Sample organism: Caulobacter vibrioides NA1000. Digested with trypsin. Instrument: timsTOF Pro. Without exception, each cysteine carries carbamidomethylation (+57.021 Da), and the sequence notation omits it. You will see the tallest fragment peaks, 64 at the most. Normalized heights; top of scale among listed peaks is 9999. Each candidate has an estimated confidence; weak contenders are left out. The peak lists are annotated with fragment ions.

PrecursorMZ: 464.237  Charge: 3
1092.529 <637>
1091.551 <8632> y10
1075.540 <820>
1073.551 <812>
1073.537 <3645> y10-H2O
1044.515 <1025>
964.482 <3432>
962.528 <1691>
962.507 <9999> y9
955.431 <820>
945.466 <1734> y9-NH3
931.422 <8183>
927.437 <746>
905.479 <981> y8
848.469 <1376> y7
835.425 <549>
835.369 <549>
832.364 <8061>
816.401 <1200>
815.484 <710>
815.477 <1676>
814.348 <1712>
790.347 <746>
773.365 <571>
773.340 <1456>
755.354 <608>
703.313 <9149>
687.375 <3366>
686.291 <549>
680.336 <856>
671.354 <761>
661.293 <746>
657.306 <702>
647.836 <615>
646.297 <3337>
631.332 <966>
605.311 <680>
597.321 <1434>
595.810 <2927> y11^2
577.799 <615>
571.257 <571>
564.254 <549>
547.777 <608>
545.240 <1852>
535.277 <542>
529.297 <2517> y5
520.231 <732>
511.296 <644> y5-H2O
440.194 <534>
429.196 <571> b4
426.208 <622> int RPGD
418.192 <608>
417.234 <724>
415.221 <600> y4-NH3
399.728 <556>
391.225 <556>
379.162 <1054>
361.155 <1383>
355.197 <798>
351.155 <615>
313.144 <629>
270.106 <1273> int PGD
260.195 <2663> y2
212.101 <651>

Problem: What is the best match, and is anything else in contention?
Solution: {"AEVEGGYRPGDLK": 0.99}

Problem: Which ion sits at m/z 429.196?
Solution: The peak at m/z 429.196 is the ion b4, which here means the first 4 residues (AEVE), charge 1+.

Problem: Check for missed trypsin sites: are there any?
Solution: It has none.

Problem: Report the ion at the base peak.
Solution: The peak at m/z 962.507 belongs to y9, i.e. the last 9 residues (GGYRPGDLK), charge 1+.